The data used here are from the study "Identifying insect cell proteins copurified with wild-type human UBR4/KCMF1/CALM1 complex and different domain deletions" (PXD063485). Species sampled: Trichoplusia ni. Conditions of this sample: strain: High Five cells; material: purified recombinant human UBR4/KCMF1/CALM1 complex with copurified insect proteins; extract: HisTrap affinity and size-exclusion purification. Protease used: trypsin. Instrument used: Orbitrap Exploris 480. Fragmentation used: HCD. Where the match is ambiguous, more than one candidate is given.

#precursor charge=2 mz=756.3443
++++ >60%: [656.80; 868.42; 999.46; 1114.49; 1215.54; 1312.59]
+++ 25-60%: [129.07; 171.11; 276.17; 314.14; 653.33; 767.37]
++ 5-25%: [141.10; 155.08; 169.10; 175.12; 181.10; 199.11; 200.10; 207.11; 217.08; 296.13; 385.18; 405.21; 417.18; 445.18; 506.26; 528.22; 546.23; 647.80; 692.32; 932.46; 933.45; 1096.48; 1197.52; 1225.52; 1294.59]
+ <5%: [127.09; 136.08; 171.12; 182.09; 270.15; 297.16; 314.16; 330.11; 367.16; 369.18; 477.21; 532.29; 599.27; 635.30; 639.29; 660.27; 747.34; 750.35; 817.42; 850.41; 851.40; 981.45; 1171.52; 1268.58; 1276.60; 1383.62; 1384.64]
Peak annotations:
129.07  b2
141.10  int(AP-CO)
169.10  int(AP)
171.11  int(PT-CO)
175.12  y1
181.10  int(PT-H2O)
182.09  b3-H2O
199.11  int(PT)
200.10  b3
217.08  int(TD)
270.15  int(APT)
276.17  y2
296.13  int(PTD-H2O)
297.16  b4
314.14  int(PTD)
385.18  int(APTD)
405.21  y3
445.18  int(PTDM)
506.26  y4
546.23  int(PTDMT)
599.27  y10-H2O²⁺
647.80  y11-H2O²⁺
653.33  y5
656.80  y11²⁺
660.27  int(PTDMTN)
692.32  y12²⁺
747.34  parent-H2O²⁺
750.35  y6-NH3
767.37  y6
850.41  y7-H2O
851.40  y7-NH3
868.42  y7
981.45  y8-H2O
999.46  y8
1096.48  y9-H2O
1114.49  y9
1197.52  y10-H2O
1215.54  y10
1294.59  y11-H2O
1312.59  y11
1383.62  y12
First choice: GAAPTDMTNFTETR
Estimated probability: 99%
Mods: none
Theoretical neutral mass: 1510.6722 Da
Mass error: +1.2 ppm
Backbone bonds with an ion: 12 of 13
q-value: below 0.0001
Source protein: Zinc finger protein 608-like isoform X1 (LOC113505134, A0A7E5WT87)
Residues: 356-369